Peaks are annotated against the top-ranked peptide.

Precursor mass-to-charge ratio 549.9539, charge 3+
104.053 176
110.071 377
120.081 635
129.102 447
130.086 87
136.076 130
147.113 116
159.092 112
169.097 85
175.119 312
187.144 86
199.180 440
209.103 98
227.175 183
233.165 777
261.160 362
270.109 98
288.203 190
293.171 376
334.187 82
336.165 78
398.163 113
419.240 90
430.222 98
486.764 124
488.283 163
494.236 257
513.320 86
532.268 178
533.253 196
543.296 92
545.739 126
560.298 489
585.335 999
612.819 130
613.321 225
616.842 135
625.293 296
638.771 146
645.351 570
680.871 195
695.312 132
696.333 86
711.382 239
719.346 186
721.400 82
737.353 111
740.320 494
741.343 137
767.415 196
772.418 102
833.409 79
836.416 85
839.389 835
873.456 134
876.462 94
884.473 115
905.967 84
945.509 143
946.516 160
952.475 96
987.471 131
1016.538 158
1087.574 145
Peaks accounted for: 120.081 immonium F, 645.351 y12++, 560.298 y10++, 175.119 y1, 680.871 y13++, 616.842 y11++, 486.764 y9++, 398.163 b5-H2O, 430.222 y8++, 270.109 b3-H2O
First choice: EGTAGIFLGTTRPGDR [very likely, 90%]
Modified residues: none; Formula: C70H114N22O24; Calculated monoisotopic mass: 1646.8376 Da; Precursor error: +1.4 ppm; Matched intensity: 20%; Bond coverage: 7 of 15; Taxon: Akkermansia muciniphila; Order not shown by the fragments: E1-T3, G9-D15
Apparently also in the isolation window: LLPVHASSASVPAELR (3+, m/z 549.65): 227.175 b2, 288.203 y2, 488.283 y4, 585.335 y5, 1016.538 y10, 1087.574 y11

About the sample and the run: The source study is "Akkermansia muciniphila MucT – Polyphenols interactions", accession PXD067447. Species sampled: Akkermansia muciniphila ATCC BAA-835. Sample details: strain: MucT (ATCC BAA-835); material: cells; medium: basal medium; treatment: vehicle control; time: 21 h. Proteins were subjected to digestion with trypsin. The mass spectrometer used was Orbitrap Exploris 480, with HCD as the fragmentation method.